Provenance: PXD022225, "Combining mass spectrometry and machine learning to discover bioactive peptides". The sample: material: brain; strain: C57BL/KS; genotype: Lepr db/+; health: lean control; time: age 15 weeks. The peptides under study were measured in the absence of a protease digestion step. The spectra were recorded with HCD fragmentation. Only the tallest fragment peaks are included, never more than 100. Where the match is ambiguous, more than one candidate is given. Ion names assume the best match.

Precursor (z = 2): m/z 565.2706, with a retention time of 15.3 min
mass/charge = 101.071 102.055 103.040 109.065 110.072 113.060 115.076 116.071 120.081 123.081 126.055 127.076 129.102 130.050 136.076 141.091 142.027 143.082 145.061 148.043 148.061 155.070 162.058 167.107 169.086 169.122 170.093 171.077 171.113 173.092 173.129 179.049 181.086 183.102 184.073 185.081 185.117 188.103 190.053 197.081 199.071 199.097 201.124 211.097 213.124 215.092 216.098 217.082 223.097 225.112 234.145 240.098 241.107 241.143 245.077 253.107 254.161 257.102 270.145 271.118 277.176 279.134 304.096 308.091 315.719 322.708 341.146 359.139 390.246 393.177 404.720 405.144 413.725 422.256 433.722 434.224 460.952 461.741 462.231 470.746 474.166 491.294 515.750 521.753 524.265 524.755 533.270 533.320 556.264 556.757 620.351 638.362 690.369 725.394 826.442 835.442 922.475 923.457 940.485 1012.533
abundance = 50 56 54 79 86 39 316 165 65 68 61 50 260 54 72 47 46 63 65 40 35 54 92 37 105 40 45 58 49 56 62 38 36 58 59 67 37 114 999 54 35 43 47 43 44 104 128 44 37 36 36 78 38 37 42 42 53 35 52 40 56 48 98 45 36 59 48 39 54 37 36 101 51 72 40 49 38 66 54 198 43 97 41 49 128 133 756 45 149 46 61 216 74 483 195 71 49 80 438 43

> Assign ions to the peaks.
y2: 234.145
y3: 390.246
y4: 491.294
y5: 638.362
y6: 725.394
y7: 826.442
y7 2+: 413.725
y8: 940.485
y8 2+: 470.746
b1: 190.053
b2: 304.096
b3: 405.144
y5-H2O: 620.351
y7-H2O 2+: 404.720
y8-H2O: 922.475
y8-NH3: 923.457
y8-H2O 2+: 461.741
y8-NH3 2+: 462.231
b2-CH4SO: 240.098
b3-CH4SO: 341.146
b4-H2O: 474.166
a1: 162.058
p-CH4SO 2+: 533.270
p-H2O 2+: 556.264
p-NH3 2+: 556.757
internal-FTRK: 533.320
Imm-F: 120.081

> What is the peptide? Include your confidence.
(ac)-M(ox)NTSFTRKS
Conf.: very high